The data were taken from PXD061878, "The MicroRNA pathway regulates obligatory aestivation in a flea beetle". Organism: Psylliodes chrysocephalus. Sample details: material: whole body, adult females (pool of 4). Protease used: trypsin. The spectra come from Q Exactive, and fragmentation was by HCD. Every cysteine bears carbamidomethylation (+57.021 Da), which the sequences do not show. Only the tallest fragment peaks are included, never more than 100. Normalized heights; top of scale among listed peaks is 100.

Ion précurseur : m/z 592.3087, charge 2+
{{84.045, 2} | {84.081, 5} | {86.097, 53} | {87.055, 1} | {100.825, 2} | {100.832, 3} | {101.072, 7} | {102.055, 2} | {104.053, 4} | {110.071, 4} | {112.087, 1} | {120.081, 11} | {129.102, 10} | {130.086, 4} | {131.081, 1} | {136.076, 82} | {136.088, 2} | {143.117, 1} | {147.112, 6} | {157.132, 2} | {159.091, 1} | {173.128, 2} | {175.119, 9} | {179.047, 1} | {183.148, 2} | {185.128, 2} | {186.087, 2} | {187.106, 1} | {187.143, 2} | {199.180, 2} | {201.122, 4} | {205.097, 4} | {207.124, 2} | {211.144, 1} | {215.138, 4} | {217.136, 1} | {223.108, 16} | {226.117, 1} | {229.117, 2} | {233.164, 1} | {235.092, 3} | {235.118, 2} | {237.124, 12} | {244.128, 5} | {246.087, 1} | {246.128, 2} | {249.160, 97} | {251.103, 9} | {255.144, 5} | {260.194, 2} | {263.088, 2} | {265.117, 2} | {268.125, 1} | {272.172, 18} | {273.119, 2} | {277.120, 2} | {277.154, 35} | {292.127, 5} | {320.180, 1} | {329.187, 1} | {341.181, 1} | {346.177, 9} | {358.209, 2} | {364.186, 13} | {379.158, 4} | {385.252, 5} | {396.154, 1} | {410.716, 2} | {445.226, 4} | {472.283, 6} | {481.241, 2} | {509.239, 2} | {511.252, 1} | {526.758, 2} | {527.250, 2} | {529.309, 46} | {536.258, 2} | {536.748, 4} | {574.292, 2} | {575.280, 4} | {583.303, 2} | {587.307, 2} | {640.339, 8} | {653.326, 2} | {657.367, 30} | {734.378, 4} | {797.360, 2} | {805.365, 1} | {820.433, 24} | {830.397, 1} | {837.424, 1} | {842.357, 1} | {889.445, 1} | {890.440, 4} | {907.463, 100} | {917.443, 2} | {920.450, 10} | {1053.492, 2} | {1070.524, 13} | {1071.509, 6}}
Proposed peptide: LYSYQGSLPR
ID confidence: secure, 99%
Alternative assignments: none
Mods: none
Formula: C54H82N14O16
Monoisotopic mass: 1182.6033 Da
Error: -0.4 ppm
Intensity explained: 79%
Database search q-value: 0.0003
Protein's organism: Psylliodes chrysocephalus
Observed mass: 1182.603 Da
Ions assigned: y8+ = 907.463, a2+ = 249.160, imm Y = 136.076, imm L/I = 86.097, y5+ = 529.309, b2+ = 277.154, y6+ = 657.367, y7+ = 820.433, y2+ = 272.172, int. YS-CO = 223.108, b3+ = 364.186, y9+ = 1070.524, y1+ = 175.119, int. YS = 251.103, b3-H2O+ = 346.177, y6-NH3+ = 640.339, imm Q = 101.072, y4+ = 472.283, y3+ = 385.252, int. YQ = 292.127, y2-NH3+ = 255.144, y8-NH3+ = 890.440, int. SYQ = 379.158, int. SL = 201.122, y8-H2O++ = 445.226, b4+ = 527.250, y7++ = 410.716, precursor-H2O++ = 583.303, int. SL-CO = 173.128, int. QG = 186.087, int. QGS = 273.119, y9-H2O++ = 526.758, imm Q-NH3 = 84.045, b4-H2O+ = 509.239, int. LP-CO = 183.148, y9-NH3+ = 1053.492, y8-H2O+ = 889.445, imm R-NH3 = 112.087, y6++ = 329.187, int. LP = 211.144, y6-H2O++ = 320.180